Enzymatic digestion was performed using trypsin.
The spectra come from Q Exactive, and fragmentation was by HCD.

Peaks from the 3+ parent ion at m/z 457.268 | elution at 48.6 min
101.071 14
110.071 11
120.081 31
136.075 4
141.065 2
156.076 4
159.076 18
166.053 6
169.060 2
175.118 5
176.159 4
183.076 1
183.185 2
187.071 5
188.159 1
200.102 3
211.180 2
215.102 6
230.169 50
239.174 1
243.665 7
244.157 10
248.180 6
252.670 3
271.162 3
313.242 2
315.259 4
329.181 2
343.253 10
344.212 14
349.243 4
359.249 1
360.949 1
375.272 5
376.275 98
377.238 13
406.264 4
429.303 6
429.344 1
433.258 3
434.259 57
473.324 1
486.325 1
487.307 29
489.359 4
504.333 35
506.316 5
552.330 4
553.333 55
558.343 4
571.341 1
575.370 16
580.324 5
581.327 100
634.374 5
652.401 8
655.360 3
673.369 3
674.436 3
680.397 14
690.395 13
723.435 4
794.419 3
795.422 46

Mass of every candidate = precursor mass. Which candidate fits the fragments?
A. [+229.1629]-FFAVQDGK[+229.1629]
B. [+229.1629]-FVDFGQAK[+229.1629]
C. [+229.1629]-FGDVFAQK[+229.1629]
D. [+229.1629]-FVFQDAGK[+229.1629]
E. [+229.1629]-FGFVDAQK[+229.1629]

Choice E, [+229.1629]-FGFVDAQK[+229.1629].

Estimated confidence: 0.99
Ions assigned:
376.275,y1
504.333,y2
252.670,y2^2+
575.370,y3
690.395,y4
377.238,b1
434.259,b2
581.327,b3
680.397,b4
795.422,b5
359.249,y1-17
486.325,y2-18
487.307,y2-17
244.157,y2-17^2+
558.343,y3-17
673.369,y4-17
349.243,a1
406.264,a2
553.333,a3
652.401,a4
159.076,internal DA-28
187.071,internal DA
200.102,internal AQ
215.102,internal VD
101.071,imm(Q)
120.081,imm(F)
230.169,intact tag